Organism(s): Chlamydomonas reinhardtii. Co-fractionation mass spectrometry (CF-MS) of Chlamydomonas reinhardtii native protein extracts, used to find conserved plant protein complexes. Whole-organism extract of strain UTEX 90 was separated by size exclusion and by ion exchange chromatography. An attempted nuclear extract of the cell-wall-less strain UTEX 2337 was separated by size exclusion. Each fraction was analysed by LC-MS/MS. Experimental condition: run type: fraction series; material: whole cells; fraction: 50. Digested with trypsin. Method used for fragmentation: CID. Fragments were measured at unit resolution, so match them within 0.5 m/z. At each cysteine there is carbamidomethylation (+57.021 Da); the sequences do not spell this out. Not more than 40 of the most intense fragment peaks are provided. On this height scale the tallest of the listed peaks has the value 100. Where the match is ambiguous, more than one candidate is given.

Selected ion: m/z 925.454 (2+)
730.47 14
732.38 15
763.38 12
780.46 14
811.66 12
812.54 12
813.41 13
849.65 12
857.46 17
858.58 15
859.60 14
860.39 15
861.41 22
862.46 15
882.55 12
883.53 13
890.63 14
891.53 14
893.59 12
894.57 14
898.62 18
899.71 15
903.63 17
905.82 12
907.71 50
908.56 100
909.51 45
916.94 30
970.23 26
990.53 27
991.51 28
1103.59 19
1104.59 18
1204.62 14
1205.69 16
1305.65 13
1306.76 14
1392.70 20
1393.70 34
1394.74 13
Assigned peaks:
732.38,y7
860.39,b9
861.41,y8
862.46,y8 M+1
916.94,parent-H2O(2+)
990.53,y9
1103.59,y10
1204.62,y11
1305.65,y12
1392.70,y13
Candidate sequences:
1) AEASVSTTLEENAAESLK (0.90)
PTMs: none | Elemental formula: C76H128N20O33 | Calculated monoisotopic mass: 1848.8953 Da | Matched intensity: 24% | Bond coverage: 7 of 17 | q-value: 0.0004 | Protein: Uncharacterized protein (CHLRE_02g143650v5, A0A2K3E3Z3) | Location: 449-466 | Taxon: Chlamydomonas reinhardtii